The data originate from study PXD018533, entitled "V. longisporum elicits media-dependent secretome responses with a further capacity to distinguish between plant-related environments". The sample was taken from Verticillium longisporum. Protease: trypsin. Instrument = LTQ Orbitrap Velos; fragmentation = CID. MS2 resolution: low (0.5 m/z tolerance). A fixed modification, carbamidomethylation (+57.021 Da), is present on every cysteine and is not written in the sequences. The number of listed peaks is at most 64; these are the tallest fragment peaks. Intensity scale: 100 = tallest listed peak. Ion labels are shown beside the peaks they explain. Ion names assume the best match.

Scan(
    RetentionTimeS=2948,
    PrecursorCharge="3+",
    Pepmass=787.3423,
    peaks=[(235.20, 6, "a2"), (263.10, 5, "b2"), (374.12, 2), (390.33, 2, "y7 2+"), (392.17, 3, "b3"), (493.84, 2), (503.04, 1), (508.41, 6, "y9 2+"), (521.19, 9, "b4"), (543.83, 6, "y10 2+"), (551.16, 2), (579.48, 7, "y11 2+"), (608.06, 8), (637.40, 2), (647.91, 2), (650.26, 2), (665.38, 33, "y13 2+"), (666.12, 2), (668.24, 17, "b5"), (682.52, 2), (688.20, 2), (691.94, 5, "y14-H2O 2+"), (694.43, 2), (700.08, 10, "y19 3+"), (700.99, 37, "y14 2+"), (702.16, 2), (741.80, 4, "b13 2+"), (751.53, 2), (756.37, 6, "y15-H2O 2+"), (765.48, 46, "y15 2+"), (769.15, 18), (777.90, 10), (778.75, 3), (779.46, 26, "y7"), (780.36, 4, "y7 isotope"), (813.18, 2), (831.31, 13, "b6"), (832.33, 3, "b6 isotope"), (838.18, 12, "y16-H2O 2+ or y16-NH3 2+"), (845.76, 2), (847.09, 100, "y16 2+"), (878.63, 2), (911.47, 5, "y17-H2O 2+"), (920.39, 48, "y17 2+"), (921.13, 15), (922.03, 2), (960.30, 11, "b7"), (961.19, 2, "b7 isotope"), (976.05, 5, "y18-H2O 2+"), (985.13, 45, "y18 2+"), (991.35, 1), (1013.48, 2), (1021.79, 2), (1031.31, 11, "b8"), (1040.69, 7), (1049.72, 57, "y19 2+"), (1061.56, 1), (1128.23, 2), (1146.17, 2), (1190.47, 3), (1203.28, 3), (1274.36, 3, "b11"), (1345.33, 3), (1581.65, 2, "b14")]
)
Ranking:
  DFEEFYEAN[Deamidated]GAAHVPSEFSGR, probability 98%
Modified residues: deamidation on N9
Mass error: +0.9 ppm
Bonds covered: 12 of 20
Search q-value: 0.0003